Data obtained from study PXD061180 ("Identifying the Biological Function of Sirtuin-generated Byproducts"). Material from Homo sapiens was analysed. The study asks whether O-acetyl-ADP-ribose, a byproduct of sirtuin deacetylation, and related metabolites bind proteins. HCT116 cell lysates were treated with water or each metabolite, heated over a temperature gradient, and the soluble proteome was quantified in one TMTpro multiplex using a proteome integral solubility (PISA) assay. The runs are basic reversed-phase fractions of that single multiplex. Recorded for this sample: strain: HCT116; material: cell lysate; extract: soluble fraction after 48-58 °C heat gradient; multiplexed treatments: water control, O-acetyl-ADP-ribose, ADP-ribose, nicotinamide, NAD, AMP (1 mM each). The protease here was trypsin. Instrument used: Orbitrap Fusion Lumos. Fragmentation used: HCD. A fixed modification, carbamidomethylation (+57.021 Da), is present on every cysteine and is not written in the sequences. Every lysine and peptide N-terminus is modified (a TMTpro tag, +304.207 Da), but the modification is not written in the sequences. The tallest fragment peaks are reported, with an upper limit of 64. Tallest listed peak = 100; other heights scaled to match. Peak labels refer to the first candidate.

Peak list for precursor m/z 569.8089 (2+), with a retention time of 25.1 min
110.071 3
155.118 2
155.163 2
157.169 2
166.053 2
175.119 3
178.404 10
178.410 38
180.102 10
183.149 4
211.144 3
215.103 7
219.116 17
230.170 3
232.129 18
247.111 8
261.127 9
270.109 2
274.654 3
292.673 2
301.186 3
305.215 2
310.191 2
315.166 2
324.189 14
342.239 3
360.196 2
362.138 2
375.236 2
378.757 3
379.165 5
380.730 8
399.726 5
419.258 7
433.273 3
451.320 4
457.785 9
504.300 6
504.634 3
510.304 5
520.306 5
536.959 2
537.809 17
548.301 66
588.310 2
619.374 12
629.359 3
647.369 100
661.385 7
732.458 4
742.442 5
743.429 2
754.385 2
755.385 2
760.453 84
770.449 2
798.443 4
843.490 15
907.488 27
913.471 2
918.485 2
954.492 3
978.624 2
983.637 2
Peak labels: [(232.129, "y(2) +VN"), (379.165, "y(3) +M(ox)"), (419.258, "b(1) +N"), (548.301, "b(2) +E"), (647.369, "b(3) +V"), (760.453, "b(4) +L"), (907.488, "b(5) +M(ox)"), (215.103, "y(2)-NH3"), (315.166, "y(3)-CH4SO"), (362.138, "y(3)-NH3"), (629.359, "b(3)-H2O"), (742.442, "b(4)-H2O"), (743.429, "b(4)-NH3"), (843.490, "b(5)-CH4SO"), (520.306, "a(2)"), (619.374, "a(3)"), (732.458, "a(4)"), (537.809, "prec-CH4SO++"), (219.116, "internal M(ox)V-CO"), (247.111, "internal M(ox)V"), (261.127, "internal LM(ox)"), (360.196, "internal VLM(ox)"), (305.215, "cleaved tag")]
Leading candidate: NEVLM(ox)VN, probability 0.98
PTMs: oxidation on M5; Molecular formula: C42[13C]7H84N10[15N]2O16S; Theoretical neutral mass: 1137.6025 Da; Mass error: +0.7 ppm; Share of listed intensity explained: 69%; Bonds covered: 5 of 6; Precursor neutral mass: 1137.603 Da; Termini: one end was not made by the enzyme; Residues the ladder does not order: V6-N7